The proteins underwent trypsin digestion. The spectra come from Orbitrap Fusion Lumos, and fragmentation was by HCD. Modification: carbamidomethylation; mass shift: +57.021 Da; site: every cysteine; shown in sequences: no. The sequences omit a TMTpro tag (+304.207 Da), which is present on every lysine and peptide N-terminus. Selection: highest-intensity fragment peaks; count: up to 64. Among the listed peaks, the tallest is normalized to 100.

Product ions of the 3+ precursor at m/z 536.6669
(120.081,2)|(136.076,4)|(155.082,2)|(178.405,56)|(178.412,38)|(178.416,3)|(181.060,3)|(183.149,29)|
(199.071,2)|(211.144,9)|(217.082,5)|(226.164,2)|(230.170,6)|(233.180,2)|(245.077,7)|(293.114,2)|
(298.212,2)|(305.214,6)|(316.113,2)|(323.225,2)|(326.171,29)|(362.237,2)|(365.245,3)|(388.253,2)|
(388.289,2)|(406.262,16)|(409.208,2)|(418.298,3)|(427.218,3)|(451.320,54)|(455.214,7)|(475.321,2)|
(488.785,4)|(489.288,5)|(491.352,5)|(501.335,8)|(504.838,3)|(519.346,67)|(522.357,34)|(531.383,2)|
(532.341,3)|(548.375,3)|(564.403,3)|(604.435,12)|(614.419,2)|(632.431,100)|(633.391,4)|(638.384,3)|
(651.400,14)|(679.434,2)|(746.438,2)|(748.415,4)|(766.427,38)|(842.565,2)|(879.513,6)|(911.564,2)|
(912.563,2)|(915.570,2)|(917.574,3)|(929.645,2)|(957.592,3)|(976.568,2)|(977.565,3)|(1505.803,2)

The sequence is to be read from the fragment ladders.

The precursor has m/z 536.6669 and charge 3+, which gives a neutral mass of 1606.979 Da.

The y ladder begins at 19.018 (water plus a proton) and is read from the C-terminus:
y1 451.320: +432.302 = K(+304.21)
y2 522.357: +71.037 = A
y3 651.400: +129.043 = E
y4 766.427: +115.027 = D
y5 879.513: +113.086 = L/I
y6 976.568: +97.055 = P
What remains between the final y ion and the whole peptide (MH+)? 631.42 = unidentified residues

The b ladder begins at 1.007 (a proton) and is read from the N-terminus:
b1 406.262: +405.255 = T with the terminal +304.21
b2 519.346: +113.084 = L/I
b3 632.431: +113.085 = L/I
b5 842.565: +210.134 = a gap, perhaps L/I + P
b6 957.592: +115.027 = D
From: last b ion; to: whole peptide (MH+ - H2O); difference: 632.38 = unidentified residues

This spectrum was matched to TLIPIDEAK, which has a computed mass of 1606.979 Da. Telling L from I takes more than these masses.

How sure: 0.99
Annotated peaks: y1+ +K at 451.320, y1++ at 226.164, y2+ +A at 522.357, y3+ +E at 651.400, y4+ +D at 766.427, y5+ +I at 879.513, y6+ +P at 976.568, y6++ at 488.785, b1+ +T at 406.262, b2+ +L at 519.346, b3+ +I at 632.431, b5+ +PI at 842.565, b6+ +D at 957.592, y3-H2O+ at 633.391, y4-H2O+ at 748.415, b2-H2O+ at 501.335, b3-H2O+ at 614.419, a2+ at 491.352, a3+ at 604.435, internal IP-CO at 183.149, internal IP at 211.144, internal DE-CO at 217.082, internal DE at 245.077, internal DEA at 316.113, internal PID at 326.171, internal PIDE at 455.214, cleaved tag at 305.214, y6++ iso1 at 489.288